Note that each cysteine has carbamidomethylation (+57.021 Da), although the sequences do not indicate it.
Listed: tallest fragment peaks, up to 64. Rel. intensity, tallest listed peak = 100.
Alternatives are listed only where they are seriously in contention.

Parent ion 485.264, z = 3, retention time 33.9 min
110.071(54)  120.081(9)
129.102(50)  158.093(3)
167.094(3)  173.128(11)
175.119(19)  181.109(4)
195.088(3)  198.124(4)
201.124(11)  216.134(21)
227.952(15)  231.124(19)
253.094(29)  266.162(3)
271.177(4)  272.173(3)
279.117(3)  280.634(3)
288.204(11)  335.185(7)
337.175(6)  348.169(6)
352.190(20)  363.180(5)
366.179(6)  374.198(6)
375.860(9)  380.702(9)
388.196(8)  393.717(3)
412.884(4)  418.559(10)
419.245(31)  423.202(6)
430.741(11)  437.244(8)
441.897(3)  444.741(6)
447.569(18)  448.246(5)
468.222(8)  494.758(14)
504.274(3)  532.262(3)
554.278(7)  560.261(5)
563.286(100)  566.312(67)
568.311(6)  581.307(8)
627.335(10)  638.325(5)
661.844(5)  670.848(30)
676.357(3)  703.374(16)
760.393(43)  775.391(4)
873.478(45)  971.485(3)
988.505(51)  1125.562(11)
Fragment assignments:
ion	m/z
y(1)	175.119
y(2)	288.204
y(3)	419.245
y(4)	566.312
y(5)	703.374
y(5)^2	352.190
y(6)	760.393
y(6)^2	380.702
y(7)	873.478
y(7)^2	437.244
y(8)	988.505
y(8)^2	494.758
y(9)	1125.562
y(9)^2	563.286
y(9)^3	375.860
y(10)^2	627.335
y(10)^3	418.559
y(11)^2	670.848
y(11)^3	447.569
b(2)	201.124
b(5)	581.307
b(8)^2	444.741
y(1)-NH3	158.093
y(2)-NH3	271.177
y(8)-NH3	971.485
y(9)-H2O^2	554.278
y(11)-H2O^2	661.844
a(2)	173.128
int(GH-CO)	167.094
int(GH)	195.088
int(SK-H2O)	198.124
int(SK)	216.134
int(HD)	253.094
int(KH)	266.162
int(FM)	279.117
int(HDL)	366.179
int(HDLG)	423.202
int(SKHD)	468.222
H immonium	110.071
F immonium	120.081
Sequence: ISKHDLGHFMLR
Reliability: 99%
Close rivals: none close
Molecular formula: C65H104N20O16S
Backbone bonds with an ion: 11 of 11
Cleavage: one end was not made by the enzyme
Order taken from the database: none

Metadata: The study's record names Mus musculus and Heterocephalus glaber. Recorded for this sample: extract: in-gel tryptic digest. For digestion, trypsin was used. Instrument and fragmentation method: Orbitrap Exploris 480, HCD.